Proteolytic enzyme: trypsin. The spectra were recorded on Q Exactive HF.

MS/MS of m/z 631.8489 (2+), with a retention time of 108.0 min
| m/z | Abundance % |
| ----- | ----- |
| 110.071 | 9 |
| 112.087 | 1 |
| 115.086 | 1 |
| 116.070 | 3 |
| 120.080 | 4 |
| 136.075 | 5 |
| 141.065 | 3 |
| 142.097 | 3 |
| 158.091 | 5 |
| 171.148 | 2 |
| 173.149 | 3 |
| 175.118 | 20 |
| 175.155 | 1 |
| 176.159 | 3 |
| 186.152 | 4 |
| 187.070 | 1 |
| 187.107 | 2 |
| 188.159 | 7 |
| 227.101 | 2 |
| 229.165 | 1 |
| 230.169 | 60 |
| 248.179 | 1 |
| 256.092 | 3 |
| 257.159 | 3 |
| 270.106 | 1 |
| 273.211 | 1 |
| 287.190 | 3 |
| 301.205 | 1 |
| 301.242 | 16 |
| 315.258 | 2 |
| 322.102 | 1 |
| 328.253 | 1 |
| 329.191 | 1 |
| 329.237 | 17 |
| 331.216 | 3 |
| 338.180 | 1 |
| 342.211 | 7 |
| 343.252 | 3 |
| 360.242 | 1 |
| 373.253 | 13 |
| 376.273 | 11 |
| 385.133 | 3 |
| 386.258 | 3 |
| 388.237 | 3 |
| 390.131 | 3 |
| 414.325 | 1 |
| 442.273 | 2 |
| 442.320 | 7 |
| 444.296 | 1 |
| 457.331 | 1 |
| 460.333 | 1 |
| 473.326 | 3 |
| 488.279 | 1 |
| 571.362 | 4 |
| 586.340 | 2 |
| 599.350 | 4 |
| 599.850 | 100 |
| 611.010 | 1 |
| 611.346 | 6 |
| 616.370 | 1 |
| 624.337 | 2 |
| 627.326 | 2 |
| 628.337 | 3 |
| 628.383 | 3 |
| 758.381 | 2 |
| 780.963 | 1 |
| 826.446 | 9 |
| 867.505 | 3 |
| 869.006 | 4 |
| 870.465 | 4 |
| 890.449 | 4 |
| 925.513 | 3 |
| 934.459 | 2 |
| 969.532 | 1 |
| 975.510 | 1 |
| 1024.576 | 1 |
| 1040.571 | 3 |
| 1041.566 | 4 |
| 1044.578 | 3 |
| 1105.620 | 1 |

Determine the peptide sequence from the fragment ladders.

Neutral mass 1261.683 Da (precursor m/z 631.8489, 2+).

y series, C-terminal residue first, counted from water plus a proton (19.018):
y1 175.118: +156.100 = R
y3 373.253: +198.135 = maybe V + V
y4 488.279: +115.026 = D
y 934.459: +446.180 = an unassigned stretch
Interval from the last y ion to the full peptide (MH+): 328.23 = V with the terminal +229.16

b series, read from the N-terminus, beginning at a proton (1.007):
b1 329.237: +328.230 = V with the terminal +229.16
b2 442.320: +113.083 = L/I
b3 571.362: +129.042 = E
b4 628.383: +57.021 = G
b6 890.449: +262.066 = perhaps C(+45.99) + L/I, or D + M(+15.99), or M + M (order unknown)
Step from the last b ion to MH+ less water: 354.23 = an unassigned stretch

Joining the ladders at b 628.383 and y 488.279: 147.04 = M(+15.99)

What the steps support is [+229.1629]-VLEGM[+15.9949]D<gap 198.135>R; they leave the rest open. L = Leu or Ile.

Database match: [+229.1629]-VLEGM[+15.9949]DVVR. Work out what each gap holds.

The gap of 198.135 is VV, calculated 198.137.
Peptide mass: 1261.690 Da (calculated).

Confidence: secure
Fragment matches: precursor-CH4SO^2 at 599.850 | whole tag at 230.169 | y1 at 175.118 | b1 at 329.237 | a1 at 301.242 | y3 at 373.253 | b6-CH4SO at 826.446 | b2 at 442.320 | y1-NH3 at 158.091 | b6 at 890.449 | y8-CH4SO at 870.465 | b3 at 571.362 | b4 at 628.383 | y2-NH3 at 257.159 | b7-CH4SO at 925.513 | y6-CH4SO at 628.337 | y8 at 934.459 | y4 at 488.279 | imm(R-NH3) at 112.087 | a2 at 414.325 | b8-CH4SO at 1024.576